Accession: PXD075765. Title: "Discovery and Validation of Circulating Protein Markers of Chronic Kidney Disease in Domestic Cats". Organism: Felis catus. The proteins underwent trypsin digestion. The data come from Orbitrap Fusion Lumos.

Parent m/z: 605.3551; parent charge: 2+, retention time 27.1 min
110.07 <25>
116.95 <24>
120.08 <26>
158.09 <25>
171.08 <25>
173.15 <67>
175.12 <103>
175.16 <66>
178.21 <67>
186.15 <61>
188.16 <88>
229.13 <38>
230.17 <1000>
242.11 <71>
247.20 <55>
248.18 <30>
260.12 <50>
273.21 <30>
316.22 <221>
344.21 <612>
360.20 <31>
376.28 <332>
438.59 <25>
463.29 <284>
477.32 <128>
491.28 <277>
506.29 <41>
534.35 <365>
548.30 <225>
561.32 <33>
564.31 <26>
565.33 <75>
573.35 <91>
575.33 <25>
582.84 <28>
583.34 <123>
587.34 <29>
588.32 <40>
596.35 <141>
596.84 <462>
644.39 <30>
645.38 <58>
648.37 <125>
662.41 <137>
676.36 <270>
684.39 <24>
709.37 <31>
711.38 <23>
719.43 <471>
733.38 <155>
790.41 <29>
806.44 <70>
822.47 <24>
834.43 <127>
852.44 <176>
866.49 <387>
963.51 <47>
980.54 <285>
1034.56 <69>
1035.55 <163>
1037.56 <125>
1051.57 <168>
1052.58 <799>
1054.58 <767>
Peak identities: y1 +K[+229.1629] = 376.28, y2 +T = 477.32, y3 +G = 534.35, y4 +Q = 662.41, y5 +G = 719.43, y6 +F = 866.49, b1 +[+229.1629]-N = 344.21, b2 +F = 491.28, b3 +G = 548.30, b4 +Q = 676.36, b5 +G = 733.38, b6 +T = 834.43, y4-18 = 644.39, y4-17 = 645.38, a1 = 316.22, a2 = 463.29, a4 = 648.37, a6 = 806.44, prec-18^2 = 596.35, prec-17^2 = 596.84, immonium F = 120.08, tag ion = 230.17
Peptide matches:
* [+229.1629]-NFGQGTK[+229.1629]: 99%
Elemental formula: C48[13C]8H90N12[15N]2O15
Calculated monoisotopic mass: 1208.6919 Da
Error: +3.1 ppm
Matched intensity: 59%
Cleavages seen: 6 of 6
Neutral mass: 1208.696 Da
Order not fixed by the main ion series: none